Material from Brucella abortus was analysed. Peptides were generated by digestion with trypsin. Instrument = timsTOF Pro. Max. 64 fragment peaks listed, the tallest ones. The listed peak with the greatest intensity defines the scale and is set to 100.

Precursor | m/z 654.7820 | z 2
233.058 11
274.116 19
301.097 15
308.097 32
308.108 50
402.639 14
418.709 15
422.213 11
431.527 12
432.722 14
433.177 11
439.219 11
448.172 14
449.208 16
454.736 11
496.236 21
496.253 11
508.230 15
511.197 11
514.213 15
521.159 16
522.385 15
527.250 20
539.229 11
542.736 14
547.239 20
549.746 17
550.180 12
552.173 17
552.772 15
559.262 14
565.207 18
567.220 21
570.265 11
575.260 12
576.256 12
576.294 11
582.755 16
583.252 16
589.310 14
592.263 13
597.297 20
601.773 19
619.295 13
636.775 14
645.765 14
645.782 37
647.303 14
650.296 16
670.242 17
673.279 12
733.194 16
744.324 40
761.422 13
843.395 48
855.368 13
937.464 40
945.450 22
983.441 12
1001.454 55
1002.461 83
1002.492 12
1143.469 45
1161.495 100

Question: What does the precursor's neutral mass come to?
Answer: Using (m/z − 1.00728) × 2, the mass is 1307.549 Da.

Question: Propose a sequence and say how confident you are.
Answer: FC[+57.0215]GTVM[+15.9949]TGEYK
Certainty: secure
Competing matches: none

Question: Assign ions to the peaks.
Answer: 308.108: b2, 439.219: y3, 448.172: b4-H2O, 449.208: internal TVM[+15.9949]T, 496.236: y4, 547.239: b5-H2O, 597.297: y5, 645.782: precursor-H2O^2, 744.324: y6, 843.395: y7, 937.464: y9-CH4SO, 983.441: y9-H2O, 1001.454: y9, 1143.469: y10-H2O, 1161.495: y10

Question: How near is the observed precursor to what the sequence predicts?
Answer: Computed m/z 654.7836, giving -2.4 ppm error.

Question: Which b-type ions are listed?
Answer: b2.

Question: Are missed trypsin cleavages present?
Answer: None present.